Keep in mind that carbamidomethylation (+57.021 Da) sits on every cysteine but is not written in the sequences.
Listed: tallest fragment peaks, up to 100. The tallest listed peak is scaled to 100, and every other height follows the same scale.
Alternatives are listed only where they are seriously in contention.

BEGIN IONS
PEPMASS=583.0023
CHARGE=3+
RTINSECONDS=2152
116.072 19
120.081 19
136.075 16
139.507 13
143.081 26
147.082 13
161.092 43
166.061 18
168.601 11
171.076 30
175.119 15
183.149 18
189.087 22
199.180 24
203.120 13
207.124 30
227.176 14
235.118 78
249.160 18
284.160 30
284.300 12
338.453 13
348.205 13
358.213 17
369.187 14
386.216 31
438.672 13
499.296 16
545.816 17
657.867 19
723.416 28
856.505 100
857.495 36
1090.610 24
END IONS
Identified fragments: 175.119 y1 +R, 386.216 y4 +PGG, 499.296 y5 +I, 856.505 y8 +PFI, 1090.610 y10 +PH, 545.816 y10^2, 723.416 y13^2 +LEL, 189.087 b2 +ST, 369.187 y4-17, 657.867 y12-18^2, 171.076 b2-18, 284.160 b3-18, 161.092 a2, 199.180 internal LL-28, 207.124 internal PH-28, 227.176 internal LL, 235.118 internal PH, 348.205 internal LPH, 358.213 internal PFI, 120.081 F immonium
Putative peptide: STLLELPHPFIIPGGR
Confidence in the match: 90%
Alternatives: -
Modified residues: none
Formula: C82H131N21O21
Precursor error: +1.3 ppm
Bonds covered: 7 of 15
From protein: Trehalase (H312_00761, A0A059F430)
Protein positions: 191-206
Taxon: Anncaliia algerae
Measured neutral mass: 1745.985 Da
Residues the ladder does not order: S1-T2, L4-L6, P7-H8, P9-I11, P13-G15

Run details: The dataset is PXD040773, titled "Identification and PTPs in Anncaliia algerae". Species: Anncaliia algerae. Sample details: material: purified polar tubes from germinated spores; extract: sequential extract: 2.5% SDS, then 2.5% SDS with 100 mM DTT. Proteolysis: trypsin. The spectra come from Q Exactive HF, and fragmentation was by HCD.